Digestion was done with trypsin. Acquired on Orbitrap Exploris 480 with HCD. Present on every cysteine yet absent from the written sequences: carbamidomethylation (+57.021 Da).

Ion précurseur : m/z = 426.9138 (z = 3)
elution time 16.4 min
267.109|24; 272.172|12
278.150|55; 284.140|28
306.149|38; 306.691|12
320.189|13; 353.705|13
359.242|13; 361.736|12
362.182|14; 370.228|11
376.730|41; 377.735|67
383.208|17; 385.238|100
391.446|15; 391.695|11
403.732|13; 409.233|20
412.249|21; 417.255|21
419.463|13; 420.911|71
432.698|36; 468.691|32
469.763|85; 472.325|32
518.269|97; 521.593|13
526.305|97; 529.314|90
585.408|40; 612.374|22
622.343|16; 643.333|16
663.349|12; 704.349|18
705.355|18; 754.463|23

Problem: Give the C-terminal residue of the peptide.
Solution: Arginine (R).

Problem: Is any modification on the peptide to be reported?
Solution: Modifications to report: none.

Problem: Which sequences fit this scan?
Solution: QVLGELPNRPR
Chance of being right: 99%

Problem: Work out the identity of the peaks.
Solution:
y9^2 526.31
y8^2 469.76
precursor-H2O^3 420.91
y6^2 376.73
y5-NH3 622.34
y5^2 320.19
y2 272.17

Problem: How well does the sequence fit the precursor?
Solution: m/z calculated: 426.9141. Resulting error: -0.7 ppm.

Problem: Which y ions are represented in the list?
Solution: y2, y5, y6, y8 and y9.

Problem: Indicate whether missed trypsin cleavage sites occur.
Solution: Zero missed sites.

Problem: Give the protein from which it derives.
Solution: Methyltransferase type 12 (MXAN_6004, Q1CZN4), residues 90 to 100.